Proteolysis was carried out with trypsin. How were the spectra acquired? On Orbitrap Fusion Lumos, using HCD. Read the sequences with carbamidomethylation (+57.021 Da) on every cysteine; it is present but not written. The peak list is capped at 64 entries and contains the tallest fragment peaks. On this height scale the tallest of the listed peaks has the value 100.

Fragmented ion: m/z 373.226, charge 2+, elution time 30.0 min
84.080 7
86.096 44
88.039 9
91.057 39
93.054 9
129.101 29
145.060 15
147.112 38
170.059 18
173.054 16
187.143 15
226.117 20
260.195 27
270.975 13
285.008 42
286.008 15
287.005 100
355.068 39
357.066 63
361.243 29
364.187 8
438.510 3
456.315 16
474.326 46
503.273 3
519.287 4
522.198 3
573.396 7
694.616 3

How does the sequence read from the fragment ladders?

From precursor m/z 373.226 and charge 2+, the neutral mass comes to 744.437 Da.

The y series is read from the C-terminus and starts from water plus a proton (19.018):
y1 147.112: +128.094 = K
y2 260.195: +113.083 = L/I
y3 361.243: +101.048 = T
y4 474.326: +113.083 = L/I
y5 573.396: +99.070 = V
Delta mass, final y ion to intact peptide (MH+): 172.05 = maybe D + G; order not shown

That gives [gap 172.05]VLTLK; these steps do not settle the rest. Read L as L or I.

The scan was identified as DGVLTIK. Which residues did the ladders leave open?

The gap of 172.05 is DG, calculated 172.048.
The whole peptide comes to 744.438 Da, against 744.437 measured.

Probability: 0.99
Peak annotations: 84.080 immonium K-NH3; 86.096 immonium L/I; 88.039 a1; 129.101 y1-H2O; 145.060 a2; 147.112 y1; 173.054 b2; 260.195 y2; 361.243 y3; 456.315 y4-H2O; 474.326 y4; 573.396 y5